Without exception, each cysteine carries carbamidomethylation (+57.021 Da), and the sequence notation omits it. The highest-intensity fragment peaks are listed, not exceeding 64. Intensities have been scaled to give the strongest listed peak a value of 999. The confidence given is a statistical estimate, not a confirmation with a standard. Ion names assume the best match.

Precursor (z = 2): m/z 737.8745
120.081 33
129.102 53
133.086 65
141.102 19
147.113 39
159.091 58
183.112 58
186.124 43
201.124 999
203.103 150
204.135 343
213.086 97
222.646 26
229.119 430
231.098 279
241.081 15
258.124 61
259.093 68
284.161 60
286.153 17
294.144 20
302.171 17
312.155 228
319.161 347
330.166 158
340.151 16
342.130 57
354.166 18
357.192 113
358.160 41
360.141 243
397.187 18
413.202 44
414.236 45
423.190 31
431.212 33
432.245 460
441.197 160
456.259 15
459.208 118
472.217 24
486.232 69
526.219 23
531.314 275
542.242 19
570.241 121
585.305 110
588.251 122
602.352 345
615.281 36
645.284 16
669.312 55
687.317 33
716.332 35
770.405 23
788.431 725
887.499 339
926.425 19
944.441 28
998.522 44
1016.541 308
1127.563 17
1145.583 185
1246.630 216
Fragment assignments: y1 147.11 | y2 204.14 | y3 319.16 | y4 432.25 | y5 531.31 | y6 602.35 | y7 788.43 | y8 887.50 | y9 1016.54 | y10 1145.58 | y11 1246.63 | b2 229.12 | b3 330.17 | b4 459.21 | b5 588.25 | b6 687.32 | b8 944.44 | y1-H2O 129.10 | y2-H2O 186.12 | y4-H2O 414.24 | y9-H2O 998.52 | y10-H2O 1127.56 | b3-H2O 312.16 | b4-H2O 441.20 | b5-H2O 570.24 | b6-H2O 669.31 | b8-H2O 926.43 | a2 201.12 | a3 302.17 | a4 431.21 | int TE-CO 203.10 | int TE-H2O 213.09 | int TE 231.10 | int EE-H2O 241.08 | int WA 258.12 | int EE 259.09 | int VW 286.15 | int EEV-H2O 340.15 | int TEE-H2O 342.13 | int VWA 357.19 | int EEV 358.16 | int TEE 360.14 | int VWAV 456.26 | int EVWA 486.23 | imm. W 159.09
Proposed sequence: DLTEEVWAVLDGK [0.99]
Modifications: none; Theoretical neutral mass: 1473.7351 Da; Mass error: -0.5 ppm; Explained intensity: 92%; Measured neutral mass: 1473.734 Da; Residues whose order the peaks leave open: D1-L2

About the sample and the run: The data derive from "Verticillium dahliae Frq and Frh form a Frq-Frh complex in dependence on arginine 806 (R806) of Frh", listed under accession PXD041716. Source species: Verticillium dahliae JR2. The sample: strain: JR2; material: mycelium; medium: simulated xylem medium; time: 2 days; extract: GFP pull-down eluate. Proteolytic enzyme: trypsin. Instrument = Q Exactive HF. Charge deconvolution was applied to those fragments whose charge was readable.